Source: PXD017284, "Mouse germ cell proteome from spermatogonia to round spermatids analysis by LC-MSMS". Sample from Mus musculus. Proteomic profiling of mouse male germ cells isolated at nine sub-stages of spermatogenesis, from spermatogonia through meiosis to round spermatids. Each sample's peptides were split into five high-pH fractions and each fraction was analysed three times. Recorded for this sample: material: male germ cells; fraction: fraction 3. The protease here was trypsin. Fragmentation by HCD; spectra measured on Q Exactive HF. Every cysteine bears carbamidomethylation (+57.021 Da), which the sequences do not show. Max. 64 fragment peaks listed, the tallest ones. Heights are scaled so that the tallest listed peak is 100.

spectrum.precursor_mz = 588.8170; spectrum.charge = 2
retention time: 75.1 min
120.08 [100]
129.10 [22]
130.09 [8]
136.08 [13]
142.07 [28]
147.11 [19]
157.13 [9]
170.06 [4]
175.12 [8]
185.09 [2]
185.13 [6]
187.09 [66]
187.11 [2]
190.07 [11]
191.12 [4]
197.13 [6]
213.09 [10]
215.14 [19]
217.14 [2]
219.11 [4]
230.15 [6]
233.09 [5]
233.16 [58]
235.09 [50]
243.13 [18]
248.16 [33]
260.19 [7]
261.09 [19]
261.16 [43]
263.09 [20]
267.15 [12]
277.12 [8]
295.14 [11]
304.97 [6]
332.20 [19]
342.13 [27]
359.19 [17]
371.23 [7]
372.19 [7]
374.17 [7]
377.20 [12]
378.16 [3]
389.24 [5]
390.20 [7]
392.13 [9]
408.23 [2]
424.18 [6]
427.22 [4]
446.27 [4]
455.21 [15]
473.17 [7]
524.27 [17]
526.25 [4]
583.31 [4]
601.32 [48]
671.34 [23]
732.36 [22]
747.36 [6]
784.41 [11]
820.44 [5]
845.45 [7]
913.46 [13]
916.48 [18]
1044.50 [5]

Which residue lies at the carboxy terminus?
Lysine, K.

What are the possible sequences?
LFAIMPDELK
Conf.: 0.99
Alternative assignments: none found

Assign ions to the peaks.
120.08 (immonium F); 233.16 (a2+); 601.32 (y5+); 261.16 (b2+); 342.13 (internal PDE); 732.36 (y6+); 129.10 (y1-H2O+); 332.20 (b3+); 147.11 (y1+); 916.48 (y8+); 455.21 (internal PDEL); 130.09 (y1-NH3+); 473.17 (internal MPDE); 260.19 (y2+); 371.23 (y3-H2O+); 389.24 (y3+); 583.31 (y5-H2O+)
Another precursor seems to contribute: MMEIFFETK (2+), giving 248.16 (y2+); 263.09 (b2+); 377.20 (y3+); 392.13 (b3+); 524.27 (y4+); 671.34 (y5+); 913.46 (y7+); 1044.50 (y8+)